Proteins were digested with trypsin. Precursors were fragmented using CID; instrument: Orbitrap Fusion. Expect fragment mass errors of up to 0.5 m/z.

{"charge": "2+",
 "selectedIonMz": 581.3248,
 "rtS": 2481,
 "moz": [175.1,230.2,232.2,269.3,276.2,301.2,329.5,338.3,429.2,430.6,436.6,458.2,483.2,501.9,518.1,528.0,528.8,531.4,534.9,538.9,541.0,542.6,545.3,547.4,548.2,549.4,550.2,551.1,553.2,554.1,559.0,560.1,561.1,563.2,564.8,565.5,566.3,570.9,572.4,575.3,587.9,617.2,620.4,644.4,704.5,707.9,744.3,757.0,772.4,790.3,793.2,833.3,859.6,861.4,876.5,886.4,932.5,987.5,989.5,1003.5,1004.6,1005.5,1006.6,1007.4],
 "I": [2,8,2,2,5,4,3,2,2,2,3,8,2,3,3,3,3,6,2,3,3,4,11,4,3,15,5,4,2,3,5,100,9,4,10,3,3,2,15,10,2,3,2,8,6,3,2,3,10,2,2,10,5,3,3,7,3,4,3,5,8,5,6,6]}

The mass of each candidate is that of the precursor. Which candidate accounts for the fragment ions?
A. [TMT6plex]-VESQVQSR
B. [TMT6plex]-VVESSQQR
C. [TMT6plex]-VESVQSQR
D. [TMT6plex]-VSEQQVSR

C

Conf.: 99%
Explained peaks:
175.1 y1
301.2 a1
458.2 b2
545.3 b3
572.4 p-H2O++
644.4 b4
704.5 y6
772.4 b5
833.3 y7
859.6 b6
987.5 b7